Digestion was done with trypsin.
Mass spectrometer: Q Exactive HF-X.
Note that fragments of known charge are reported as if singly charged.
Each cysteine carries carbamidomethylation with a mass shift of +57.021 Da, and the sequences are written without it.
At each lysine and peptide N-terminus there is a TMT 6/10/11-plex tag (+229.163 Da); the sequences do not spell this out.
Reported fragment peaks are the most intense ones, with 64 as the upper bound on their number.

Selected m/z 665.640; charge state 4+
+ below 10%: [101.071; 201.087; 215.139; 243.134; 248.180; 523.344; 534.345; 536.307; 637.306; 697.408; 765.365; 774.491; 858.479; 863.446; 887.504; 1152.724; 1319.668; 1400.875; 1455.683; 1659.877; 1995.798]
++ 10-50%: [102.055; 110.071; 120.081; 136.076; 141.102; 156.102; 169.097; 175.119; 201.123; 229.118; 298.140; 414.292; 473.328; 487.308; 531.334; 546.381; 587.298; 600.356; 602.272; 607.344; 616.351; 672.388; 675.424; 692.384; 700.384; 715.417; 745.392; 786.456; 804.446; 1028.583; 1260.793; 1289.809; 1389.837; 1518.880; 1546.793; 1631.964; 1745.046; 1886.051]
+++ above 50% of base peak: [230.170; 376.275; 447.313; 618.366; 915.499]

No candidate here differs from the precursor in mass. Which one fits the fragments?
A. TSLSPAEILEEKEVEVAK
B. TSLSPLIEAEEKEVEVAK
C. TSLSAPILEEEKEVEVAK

A
Series b and y, matched ions: 17 for A, 12 for B and 12 for C.

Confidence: near certain, 99%
Fragment annotation:
b(7): 915.499
y(1): 376.275
whole tag: 230.170
b(4): 618.366
y(2): 447.313
y(9): 1518.880
y(10): 1631.964
b(6): 786.456
y(4): 675.424
int PAE: 298.140
y(3): 546.381
b(4)-H2O: 600.356
b(8): 1028.583
immonium E: 102.055
y(7): 1260.793
int EEK: 616.351
b(3): 531.334
int PA: 169.097
int EK: 487.308
y(8): 1389.837
b(13): 1886.051
b(5): 715.417
int EEKE: 745.392
int SL: 201.123
int EV: 229.118
y(11): 1745.046
int PA-CO: 141.102
b(5)-H2O: 697.408
int EI: 243.134
int AE: 201.087
y(5): 774.491
int EI-CO: 215.139
a(7): 887.504